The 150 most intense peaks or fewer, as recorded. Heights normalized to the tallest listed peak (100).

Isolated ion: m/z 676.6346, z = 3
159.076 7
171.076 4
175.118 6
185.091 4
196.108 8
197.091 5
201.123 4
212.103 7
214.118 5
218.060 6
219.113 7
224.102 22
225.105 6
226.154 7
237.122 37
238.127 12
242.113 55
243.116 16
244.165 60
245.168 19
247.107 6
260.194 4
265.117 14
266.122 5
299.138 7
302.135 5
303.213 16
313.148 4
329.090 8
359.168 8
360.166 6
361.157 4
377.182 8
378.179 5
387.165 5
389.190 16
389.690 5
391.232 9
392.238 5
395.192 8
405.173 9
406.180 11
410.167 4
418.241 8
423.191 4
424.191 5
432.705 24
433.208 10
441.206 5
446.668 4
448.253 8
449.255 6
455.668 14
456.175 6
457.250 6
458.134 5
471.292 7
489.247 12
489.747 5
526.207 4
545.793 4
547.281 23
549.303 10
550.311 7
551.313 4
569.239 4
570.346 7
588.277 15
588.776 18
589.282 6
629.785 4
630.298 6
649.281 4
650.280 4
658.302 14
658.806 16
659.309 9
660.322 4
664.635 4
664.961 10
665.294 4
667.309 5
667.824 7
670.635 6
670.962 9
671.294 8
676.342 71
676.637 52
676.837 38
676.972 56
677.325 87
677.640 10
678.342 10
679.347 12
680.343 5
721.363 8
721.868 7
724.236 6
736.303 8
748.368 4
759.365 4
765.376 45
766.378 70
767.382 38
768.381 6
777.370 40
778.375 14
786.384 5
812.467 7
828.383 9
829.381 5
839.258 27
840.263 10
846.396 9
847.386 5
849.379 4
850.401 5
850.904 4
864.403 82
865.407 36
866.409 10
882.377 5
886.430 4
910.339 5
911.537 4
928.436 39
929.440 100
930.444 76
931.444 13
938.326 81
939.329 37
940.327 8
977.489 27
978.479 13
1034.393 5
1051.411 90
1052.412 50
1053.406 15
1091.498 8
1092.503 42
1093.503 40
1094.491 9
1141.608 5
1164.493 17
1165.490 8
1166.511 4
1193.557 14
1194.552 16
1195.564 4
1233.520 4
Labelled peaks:
m/z 303.213: y(2)
m/z 418.241: y(3)
m/z 547.281: y(4)
m/z 777.370: y(6)
m/z 389.190: y(6) 2+
m/z 864.403: y(7)
m/z 432.705: y(7) 2+
m/z 977.489: y(8)
m/z 489.247: y(8) 2+
m/z 545.793: y(9) 2+
m/z 721.363: y(12) 2+
m/z 850.401: y(14) 2+
m/z 218.060: b(2)
m/z 329.090: b(3)
m/z 458.134: b(4)
m/z 724.236: b(6)
m/z 839.258: b(7)
m/z 938.326: b(8)
m/z 1051.411: b(9)
m/z 526.207: b(9) 2+
m/z 1164.493: b(10)
m/z 759.365: y(6)-H2O
m/z 846.396: y(7)-H2O
m/z 847.386: y(7)-NH3
m/z 424.191: y(7)-NH3 2+
m/z 1034.393: b(9)-NH3
m/z 1233.520: b(11)-H2O
m/z 910.339: a(8)
m/z 670.635: p-H2O 3+
m/z 670.962: p-NH3 3+
m/z 676.637: p 3+
m/z 389.690: y(6) 2+ iso1
m/z 433.208: y(7) 2+ iso1
m/z 489.747: y(8) 2+ iso1
m/z 671.294: p-NH3 3+ iso1
m/z 676.972: p 3+ iso1
m/z 721.868: y(12) 2+ iso1
m/z 778.375: y(6) iso1
m/z 840.263: b(7) iso1
m/z 850.904: y(14) 2+ iso1
m/z 865.407: y(7) iso1
m/z 866.409: y(7) iso2
m/z 939.329: b(8) iso1
m/z 940.327: b(8) iso2
m/z 1052.412: b(9) iso1
m/z 1053.406: b(9) iso2
m/z 1165.490: b(10) iso1
Candidate peptides:
* C(+57.02)GQ(-17.03)EEHDVLLSTEEDRK (good)
Elemental formula: C82H130N24O34S
Precursor error: -4.1 ppm
Bonds covered: 13 of 16
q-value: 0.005
Source protein: Testin (Tes, A0A9J7KEE1)
Organism: Cricetulus griseus
Neutral mass: 2026.882 Da
Order not shown by the fragments: C1-G2, T12-E13, R16-K17

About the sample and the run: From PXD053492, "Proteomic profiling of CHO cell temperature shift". The sample was sourced from Cricetulus griseus. The sample: strain: CHO-K1 (monoclonal antibody producing); material: cells; medium: SFM-II; treatment: temperature shift to 31 °C. The proteins underwent trypsin digestion. The peptide ions were fragmented by HCD; the mass spectrometer was Orbitrap Eclipse.